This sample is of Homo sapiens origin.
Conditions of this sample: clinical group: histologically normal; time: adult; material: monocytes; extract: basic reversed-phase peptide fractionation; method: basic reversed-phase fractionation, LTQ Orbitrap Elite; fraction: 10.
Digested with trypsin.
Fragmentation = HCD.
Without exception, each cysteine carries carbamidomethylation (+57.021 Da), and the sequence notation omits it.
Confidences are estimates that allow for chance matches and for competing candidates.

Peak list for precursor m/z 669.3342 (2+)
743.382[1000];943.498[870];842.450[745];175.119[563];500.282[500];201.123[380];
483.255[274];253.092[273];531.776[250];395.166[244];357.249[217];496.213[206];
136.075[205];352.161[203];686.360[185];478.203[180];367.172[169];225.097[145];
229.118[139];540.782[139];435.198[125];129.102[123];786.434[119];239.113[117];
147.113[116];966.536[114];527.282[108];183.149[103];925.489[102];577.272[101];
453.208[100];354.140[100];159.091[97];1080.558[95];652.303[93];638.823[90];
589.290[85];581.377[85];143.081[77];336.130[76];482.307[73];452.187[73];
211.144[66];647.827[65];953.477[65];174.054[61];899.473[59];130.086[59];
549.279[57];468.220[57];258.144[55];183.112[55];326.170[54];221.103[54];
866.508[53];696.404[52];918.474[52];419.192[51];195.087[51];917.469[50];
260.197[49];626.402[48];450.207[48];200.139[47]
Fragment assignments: b1 = 143.081; imm. W = 159.091; y1 = 175.119; int TV-18 = 183.112; int PL-28 = 183.149; int TV = 201.123; int PL = 211.144; int HT-18 = 221.103; int DH-28 = 225.097; int LD = 229.118; int HT = 239.113; int DH = 253.092; int TVG = 258.144; int PLD = 326.170; int DHT-18 = 336.130; int DHT = 354.140; a3 = 367.172; b3 = 395.166; int DHTV = 453.208; b8^2+ = 468.220; b4-18 = 478.203; y4-17 = 483.255; b4 = 496.213; y4 = 500.282; y9-18^2+ = 531.776; y9^2+ = 540.782; b5-18 = 577.272; y10-18^2+ = 589.290; b6 = 652.303; y5 = 686.360; y6 = 743.382; y7 = 842.450; y8-18 = 925.489; y8 = 943.498; y9 = 1080.558
Hits:
- (carb)-VDHTVGWPLDR, probability 99%
Elemental formula: C59H88N18O18 | Calculated monoisotopic mass: 1336.6524 Da | Precursor mass error: +1.1 ppm | Bond coverage: 9 of 10 | Protein match: Electron transfer flavoprotein-ubiquinone oxidoreductase, mitochondrial (ETFDH, Q16134) | Taxon: Homo sapiens | Observed mass: 1336.654 Da